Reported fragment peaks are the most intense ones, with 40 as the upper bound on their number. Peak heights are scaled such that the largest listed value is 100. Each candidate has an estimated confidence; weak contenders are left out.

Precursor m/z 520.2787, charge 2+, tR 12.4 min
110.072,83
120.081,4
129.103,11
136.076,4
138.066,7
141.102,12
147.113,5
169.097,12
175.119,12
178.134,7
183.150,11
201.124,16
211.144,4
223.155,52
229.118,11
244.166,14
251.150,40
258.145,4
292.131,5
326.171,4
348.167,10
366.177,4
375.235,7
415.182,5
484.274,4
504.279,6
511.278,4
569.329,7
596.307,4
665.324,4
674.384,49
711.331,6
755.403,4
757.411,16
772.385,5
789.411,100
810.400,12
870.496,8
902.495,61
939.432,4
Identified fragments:
175.119 → y1 +R
375.235 → y3 +LS
504.279 → y4 +E
674.384 → y6 +GI
789.411 → y7 +D
902.495 → y8 +L
251.150 → b2 +HL
366.177 → b3 +D
665.324 → b6 +GIE
772.385 → y7-NH3
348.167 → b3-H2O
223.155 → a2
511.278 → precursor-H2O 2+
201.124 → int(LS)
229.118 → int(LD)
415.182 → int(DGIE)
110.072 → Imm-H
Call: HLDGIELSR
Chance of being right: 99%
Modifications: none; Calculated mass: 1038.5458 Da; Mass error: -2.8 ppm; Matched intensity: 73%; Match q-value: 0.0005; Protein: ATP synthase subunit alpha, mitochondrial (ATP1, P07251); Species: Saccharomyces cerevisiae; Order taken from the database: G4-I5, L7-S8

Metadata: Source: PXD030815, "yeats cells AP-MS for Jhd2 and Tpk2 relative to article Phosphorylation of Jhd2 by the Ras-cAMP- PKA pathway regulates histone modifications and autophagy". Sample species: Saccharomyces cerevisiae. The sample: material: affinity-purified protein complexes from cell lysate; medium: YPD rich medium; time: grown to OD600 1.0; extract: anti-FLAG or IgG bead affinity purification, on-bead trypsin digest. The digesting enzyme was trypsin. Spectra were acquired by HCD fragmentation; the instrument was Q Exactive HF.